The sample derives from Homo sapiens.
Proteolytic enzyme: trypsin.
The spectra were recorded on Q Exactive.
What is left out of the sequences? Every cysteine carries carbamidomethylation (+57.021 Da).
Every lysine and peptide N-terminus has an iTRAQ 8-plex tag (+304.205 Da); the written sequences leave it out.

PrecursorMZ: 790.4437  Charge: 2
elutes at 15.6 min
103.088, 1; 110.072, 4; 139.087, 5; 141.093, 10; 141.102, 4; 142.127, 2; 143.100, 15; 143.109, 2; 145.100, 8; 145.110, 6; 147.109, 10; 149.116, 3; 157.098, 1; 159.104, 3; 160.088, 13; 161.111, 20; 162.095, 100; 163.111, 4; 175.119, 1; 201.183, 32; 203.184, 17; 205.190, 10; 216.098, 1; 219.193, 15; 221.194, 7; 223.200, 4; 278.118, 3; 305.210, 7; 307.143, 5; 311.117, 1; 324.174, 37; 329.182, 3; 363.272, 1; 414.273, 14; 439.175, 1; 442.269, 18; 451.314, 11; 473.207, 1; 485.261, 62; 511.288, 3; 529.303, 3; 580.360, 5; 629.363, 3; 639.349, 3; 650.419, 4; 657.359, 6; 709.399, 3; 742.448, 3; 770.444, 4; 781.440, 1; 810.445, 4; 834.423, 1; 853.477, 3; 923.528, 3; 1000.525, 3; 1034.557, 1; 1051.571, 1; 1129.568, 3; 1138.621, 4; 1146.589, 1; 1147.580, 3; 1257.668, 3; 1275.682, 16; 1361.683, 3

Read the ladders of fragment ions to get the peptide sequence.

The neutral mass is 1578.873 Da for the 2+ precursor at m/z 790.4437.

Here is the y series, read from the C-terminus and starting from water plus a proton (19.018):
y1 451.314: +432.296 = K(+304.21)
y2 580.360: +129.046 = E
y3 709.399: +129.039 = E
y4 810.445: +101.046 = T
y5 923.528: +113.083 = L/I
y6 1051.571: +128.043 = Q
y7 1138.621: +87.050 = S
From the last y ion to the intact peptide (MH+): 441.26 = H with the terminal +304.21

Start at 1.007 (a proton) and follow the b series from the N-terminus:
b1 442.269: +441.262 = H with the terminal +304.21
b2 529.303: +87.034 = S
b3 657.359: +128.056 = Q
b4 770.444: +113.085 = L/I
b6 1000.525: +230.081 = possibly E + T (order not shown)
b7 1129.568: +129.043 = E
Between the last b ion and the whole peptide (MH+ - H2O): 432.30 = K(+304.21)

The matching peptide is HSQLTEEK; 1578.883 Da is its calculated mass. The mass differences alone cannot distinguish L from I.

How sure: confident, 99%
Peak assignments:
imm(H): 110.072
intact tag: 305.210
a1: 414.273
b1: 442.269
y1: 451.314
b2-H2O: 511.288
b2: 529.303
y2: 580.360
a3: 629.363
b3-H2O: 639.349
b3: 657.359
y3: 709.399
a4: 742.448
b4: 770.444
precursor-H2O(2+): 781.440
y4: 810.445
b5-H2O: 853.477
y5: 923.528
b6: 1000.525
y6-NH3: 1034.557
y6: 1051.571
b7: 1129.568
y7: 1138.621